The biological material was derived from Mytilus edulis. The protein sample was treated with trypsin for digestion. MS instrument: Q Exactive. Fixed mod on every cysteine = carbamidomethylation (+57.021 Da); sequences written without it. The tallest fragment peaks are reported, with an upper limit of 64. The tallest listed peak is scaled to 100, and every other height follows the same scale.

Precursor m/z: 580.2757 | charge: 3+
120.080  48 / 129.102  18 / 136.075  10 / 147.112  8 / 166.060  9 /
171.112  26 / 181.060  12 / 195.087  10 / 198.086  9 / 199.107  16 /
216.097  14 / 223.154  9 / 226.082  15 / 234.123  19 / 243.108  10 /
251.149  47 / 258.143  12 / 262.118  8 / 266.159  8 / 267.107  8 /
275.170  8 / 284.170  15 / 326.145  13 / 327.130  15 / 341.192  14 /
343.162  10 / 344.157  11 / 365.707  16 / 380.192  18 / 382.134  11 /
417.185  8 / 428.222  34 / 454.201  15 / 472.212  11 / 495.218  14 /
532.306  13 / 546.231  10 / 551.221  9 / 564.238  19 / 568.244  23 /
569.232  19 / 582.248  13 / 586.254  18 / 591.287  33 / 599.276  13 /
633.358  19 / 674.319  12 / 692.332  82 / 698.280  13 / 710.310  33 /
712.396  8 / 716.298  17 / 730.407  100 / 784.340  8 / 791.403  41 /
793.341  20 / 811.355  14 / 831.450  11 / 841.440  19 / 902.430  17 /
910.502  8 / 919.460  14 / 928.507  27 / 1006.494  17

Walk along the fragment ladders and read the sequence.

The neutral mass of the precursor (m/z 580.2757, 3+) is 1737.805 Da.

Here is the y series, read from the C-terminus and starting from water plus a proton (19.018):
y1 147.112: +128.094 = K
y2 284.170: +137.058 = H
y3 341.192: +57.022 = G
y4 428.222: +87.030 = S
y5 591.287: +163.065 = Y
y6 692.332: +101.045 = T
y7 791.403: +99.071 = V
y8 919.460: +128.057 = Q
y9 1006.494: +87.034 = S
From the final y ion to the whole peptide (MH+): 732.32 = a stretch that the mass alone does not identify

Starting from a proton (1.007), the b series reads from the N-terminus:
b2 243.108: +242.101 = a gap, perhaps N + Q
b3 344.157: +101.049 = T
b4 472.212: +128.055 = Q
b5 586.254: +114.042 = N

b 586.254 plus y 1006.494 differs from the neutral mass plus two protons by 147.07 = F

Result: [gap 242.101]TQNFSQVTYSGHK, incomplete where a mass is shown.

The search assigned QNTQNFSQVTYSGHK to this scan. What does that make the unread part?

The gap of 242.101 is QN, calculated 242.102.
The whole peptide comes to 1737.807 Da, against 1737.805 measured.

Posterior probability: 99%
Identified fragments:
- imm F, 120.080
- y1-H2O, 129.102
- imm Y, 136.075
- y1, 147.112
- internal GH, 195.087
- internal NT-H2O, 198.086
- internal NT, 216.097
- b2-NH3, 226.082
- internal NF-CO, 234.123
- b2, 243.108
- internal NF, 262.118
- y2-H2O, 266.159
- y2, 284.170
- b3-H2O, 326.145
- b3-NH3, 327.130
- y3, 341.192
- b3, 344.157
- y4, 428.222
- b4-H2O, 454.201
- b4, 472.212
- b5-H2O, 568.244
- b5-NH3, 569.232
- b5, 586.254
- y5, 591.287
- y6-H2O, 674.319
- y6, 692.332
- b6-NH3, 716.298
- y7, 791.403
- y8-NH3, 902.430
- y8, 919.460
- y9, 1006.494
Another precursor seems to contribute: LHEDSQTPTPTGSLQK [z=3] - b2 251.149, y2 275.170, b3 380.192, b4 495.218, y5 532.306, b5 582.248, y6 633.358, b6 710.310, y7 730.407, b7 811.355, y8 831.450, y9 928.507